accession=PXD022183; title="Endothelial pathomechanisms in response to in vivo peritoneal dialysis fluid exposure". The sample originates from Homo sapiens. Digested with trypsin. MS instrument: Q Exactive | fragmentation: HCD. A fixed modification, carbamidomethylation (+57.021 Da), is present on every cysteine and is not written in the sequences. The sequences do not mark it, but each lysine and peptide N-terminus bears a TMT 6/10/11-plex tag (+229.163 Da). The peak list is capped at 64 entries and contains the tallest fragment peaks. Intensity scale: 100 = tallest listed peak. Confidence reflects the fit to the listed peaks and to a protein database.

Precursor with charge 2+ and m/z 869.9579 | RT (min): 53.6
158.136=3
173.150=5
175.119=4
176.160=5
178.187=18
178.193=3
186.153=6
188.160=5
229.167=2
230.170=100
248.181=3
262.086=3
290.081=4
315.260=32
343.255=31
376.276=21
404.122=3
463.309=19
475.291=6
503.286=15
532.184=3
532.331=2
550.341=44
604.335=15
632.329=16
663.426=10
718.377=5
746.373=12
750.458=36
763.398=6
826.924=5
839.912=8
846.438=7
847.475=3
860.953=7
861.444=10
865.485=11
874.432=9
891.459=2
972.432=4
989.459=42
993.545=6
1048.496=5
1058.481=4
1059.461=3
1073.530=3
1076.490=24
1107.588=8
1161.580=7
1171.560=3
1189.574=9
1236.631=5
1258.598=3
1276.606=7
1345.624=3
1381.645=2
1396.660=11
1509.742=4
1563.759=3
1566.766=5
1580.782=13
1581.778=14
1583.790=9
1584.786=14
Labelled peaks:
376.276 → y(1) +K
463.309 → y(2) +S
550.341 → y(3) +S
663.426 → y(4) +I
750.458 → y(5) +S
865.485 → y(6) +D
993.545 → y(7) +Q
1107.588 → y(8) +N
1236.631 → y(9) +E
1396.660 → y(10) +C
343.255 → b(1) +I
503.286 → b(2) +C
632.329 → b(3) +E
746.373 → b(4) +N
874.432 → b(5) +Q
989.459 → b(6) +D
1076.490 → b(7) +S
1189.574 → b(8) +I
1276.606 → b(9) +S
532.331 → y(3)-H2O
847.475 → y(6)-H2O
972.432 → b(6)-NH3
1058.481 → b(7)-H2O
1059.461 → b(7)-NH3
1171.560 → b(8)-H2O
1258.598 → b(9)-H2O
1345.624 → b(10)-H2O
315.260 → a(1)
475.291 → a(2)
604.335 → a(3)
718.377 → a(4)
846.438 → a(5)
1048.496 → a(7)
1161.580 → a(8)
860.953 → parent-H2O(2+)
861.444 → parent-NH3(2+)
262.086 → int. CE-CO
290.081 → int. CE
404.122 → int. CEN
532.184 → int. CENQ
230.170 → intact tag
Sequences that fit:
- ICENQDSISSK, probability 99%
PTMs: only the fixed ones; Elemental formula: C66[13C]8H125N17[15N]2O26S; Theoretical neutral mass: 1737.8973 Da; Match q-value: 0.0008; Protein's organism: Homo sapiens; Neutral mass: 1737.901 Da